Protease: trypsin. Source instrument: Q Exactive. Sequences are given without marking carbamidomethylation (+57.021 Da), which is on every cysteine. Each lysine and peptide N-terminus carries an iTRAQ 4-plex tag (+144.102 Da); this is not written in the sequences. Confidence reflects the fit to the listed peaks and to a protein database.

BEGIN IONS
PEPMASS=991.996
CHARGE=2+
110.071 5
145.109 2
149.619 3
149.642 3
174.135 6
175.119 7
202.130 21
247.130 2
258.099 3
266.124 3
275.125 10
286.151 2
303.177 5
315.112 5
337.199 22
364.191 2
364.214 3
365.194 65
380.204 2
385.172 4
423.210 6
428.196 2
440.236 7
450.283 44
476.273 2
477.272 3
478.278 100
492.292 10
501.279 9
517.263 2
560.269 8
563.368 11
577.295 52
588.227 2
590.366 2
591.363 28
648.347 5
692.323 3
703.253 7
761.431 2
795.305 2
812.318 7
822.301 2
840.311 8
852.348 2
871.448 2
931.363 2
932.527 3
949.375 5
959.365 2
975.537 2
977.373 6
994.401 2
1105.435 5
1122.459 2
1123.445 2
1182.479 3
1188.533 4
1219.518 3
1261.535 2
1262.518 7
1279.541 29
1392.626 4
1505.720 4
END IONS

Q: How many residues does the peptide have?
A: Its length is 15 residues.

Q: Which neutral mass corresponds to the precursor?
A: The calculation (m/z − 1.00728) × 2 returns 1981.977 Da.

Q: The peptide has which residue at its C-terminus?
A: Arginine (R).

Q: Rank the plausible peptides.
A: {"GYLLLPGCLCDHHQR": "99%"}

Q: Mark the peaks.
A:
110.071,immonium H
145.109,intact tag
174.135,a1
175.119,y1
202.130,b1
247.130,internal-HH-CO
266.124,internal-HQ
275.125,internal-HH
286.151,y2-NH3
303.177,y2
315.112,internal-PGC
337.199,a2
365.194,b2
423.210,y3-NH3
428.196,internal-LPGC
440.236,y3
450.283,a3
478.278,b3
560.269,y4-NH3
563.368,a4
577.295,y4
588.227,internal-PGCLC
591.363,b4
692.323,y5
703.253,internal-PGCLCD
852.348,y6
1182.479,y9
1261.535,y10-H2O
1262.518,y10-NH3
1279.541,y10
1392.626,y11
1505.720,y12

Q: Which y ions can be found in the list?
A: y1, y2, y3, y4, y5, y6, y9, y10, y11 and y12.

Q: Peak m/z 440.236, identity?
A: The identity of the m/z 440.236 peak is y3: the last 3 residues (HQR), charge 1+.

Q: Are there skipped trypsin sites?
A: Zero missed sites.